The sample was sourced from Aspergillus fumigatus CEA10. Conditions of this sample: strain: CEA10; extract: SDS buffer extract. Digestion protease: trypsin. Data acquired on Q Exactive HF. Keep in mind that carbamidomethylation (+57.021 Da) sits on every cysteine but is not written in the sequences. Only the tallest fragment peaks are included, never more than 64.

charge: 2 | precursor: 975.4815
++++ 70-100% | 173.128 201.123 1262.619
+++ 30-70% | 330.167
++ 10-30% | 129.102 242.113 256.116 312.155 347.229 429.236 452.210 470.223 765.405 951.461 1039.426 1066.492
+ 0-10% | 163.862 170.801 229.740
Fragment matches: 347.229 is y3 +TVK, 765.405 is y7, 951.461 is y9 +AD, 1066.492 is y10 +D, 1262.619 is y12 +PV, 201.123 is b2 +SI, 330.167 is b3 +E, 429.236 is b4 +V, 129.102 is y1-H2O, 312.155 is b3-H2O, 173.128 is a2
ID: SIEVGTTPVDADTTTDTVK, probability 90%
Modifications: none
Elemental formula: C81H136N20O35
Matched intensity: 84%
Bond coverage: 8 of 18
Measured neutral mass: 1948.948 Da
Order not shown by the fragments: S1-I2, G5-T7, P8-V9, A11-D12, T13-D16, T17-K19